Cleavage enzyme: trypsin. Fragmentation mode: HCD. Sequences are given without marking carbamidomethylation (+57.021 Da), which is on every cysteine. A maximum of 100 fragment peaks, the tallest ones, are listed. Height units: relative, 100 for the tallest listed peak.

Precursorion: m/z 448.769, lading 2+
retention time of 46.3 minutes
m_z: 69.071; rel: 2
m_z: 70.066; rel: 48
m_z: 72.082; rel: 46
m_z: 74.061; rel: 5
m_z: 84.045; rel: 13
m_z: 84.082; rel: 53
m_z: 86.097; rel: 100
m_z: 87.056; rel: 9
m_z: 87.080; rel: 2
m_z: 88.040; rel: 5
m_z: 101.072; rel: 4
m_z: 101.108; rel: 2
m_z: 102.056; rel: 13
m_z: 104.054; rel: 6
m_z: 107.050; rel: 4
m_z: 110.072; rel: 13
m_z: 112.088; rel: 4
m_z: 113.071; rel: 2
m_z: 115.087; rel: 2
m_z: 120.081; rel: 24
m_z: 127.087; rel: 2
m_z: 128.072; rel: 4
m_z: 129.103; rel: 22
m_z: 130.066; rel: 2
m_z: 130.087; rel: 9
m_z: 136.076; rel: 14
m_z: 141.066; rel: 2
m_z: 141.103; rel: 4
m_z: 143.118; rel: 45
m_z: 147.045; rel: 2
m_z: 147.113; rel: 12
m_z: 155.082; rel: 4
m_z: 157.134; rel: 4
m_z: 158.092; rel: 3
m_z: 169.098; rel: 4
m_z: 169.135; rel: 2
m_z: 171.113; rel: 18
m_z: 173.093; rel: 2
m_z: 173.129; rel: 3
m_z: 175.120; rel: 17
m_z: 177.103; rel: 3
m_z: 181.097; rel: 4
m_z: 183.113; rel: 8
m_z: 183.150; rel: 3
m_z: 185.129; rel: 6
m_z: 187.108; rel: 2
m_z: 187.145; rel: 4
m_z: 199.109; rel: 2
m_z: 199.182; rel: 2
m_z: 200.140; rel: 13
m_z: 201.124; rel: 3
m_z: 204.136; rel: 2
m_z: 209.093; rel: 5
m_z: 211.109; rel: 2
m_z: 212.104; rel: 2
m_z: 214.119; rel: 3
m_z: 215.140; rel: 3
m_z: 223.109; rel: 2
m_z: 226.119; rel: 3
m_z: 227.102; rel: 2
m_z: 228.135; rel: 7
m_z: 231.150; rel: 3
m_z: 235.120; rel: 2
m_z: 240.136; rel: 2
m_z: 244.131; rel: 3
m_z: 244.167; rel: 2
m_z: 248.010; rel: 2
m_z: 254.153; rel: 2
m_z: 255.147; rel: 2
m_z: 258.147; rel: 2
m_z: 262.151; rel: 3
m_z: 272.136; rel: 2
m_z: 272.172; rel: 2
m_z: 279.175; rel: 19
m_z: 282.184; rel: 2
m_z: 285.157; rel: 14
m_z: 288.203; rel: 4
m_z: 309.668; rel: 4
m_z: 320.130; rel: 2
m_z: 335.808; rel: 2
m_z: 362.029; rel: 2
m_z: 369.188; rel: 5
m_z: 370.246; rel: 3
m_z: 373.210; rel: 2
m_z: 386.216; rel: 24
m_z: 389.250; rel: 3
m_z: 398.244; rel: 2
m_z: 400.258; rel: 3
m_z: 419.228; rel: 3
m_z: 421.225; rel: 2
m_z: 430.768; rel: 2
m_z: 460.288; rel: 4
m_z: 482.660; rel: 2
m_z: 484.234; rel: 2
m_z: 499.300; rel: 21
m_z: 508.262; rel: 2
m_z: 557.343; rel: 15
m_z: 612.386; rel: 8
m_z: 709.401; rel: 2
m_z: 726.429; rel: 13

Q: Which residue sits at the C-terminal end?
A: Arginine, written R.

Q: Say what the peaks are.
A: 70.07: P immonium, 72.08: V immonium, 86.10: L/I immonium, 87.06: N immonium, 112.09: R-NH3 immonium, 143.12: a2, 158.09: y1-NH3, 171.11: b2, 175.12: y1, 200.14: int NI-CO, 212.10: int PN, 214.12: int VN, 228.14: int NI, 272.14: y2-NH3, 285.16: b3, 369.19: y3-NH3, 370.25: a4, 386.22: y3, 398.24: b4, 499.30: y4, 612.39: y5, 709.40: y6-NH3, 726.43: y6

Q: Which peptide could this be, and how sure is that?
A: AVNILPNR (0.98)

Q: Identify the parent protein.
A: WD repeat-containing protein 55 (WDR55, Q9H6Y2), residues 278 to 285.

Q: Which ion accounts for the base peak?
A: Peak m/z 86.097 -> L/I immonium: the immonium ion of leucine or isoleucine.

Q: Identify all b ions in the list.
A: b2, b3 and b4.

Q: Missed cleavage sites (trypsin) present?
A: The peptide contains none.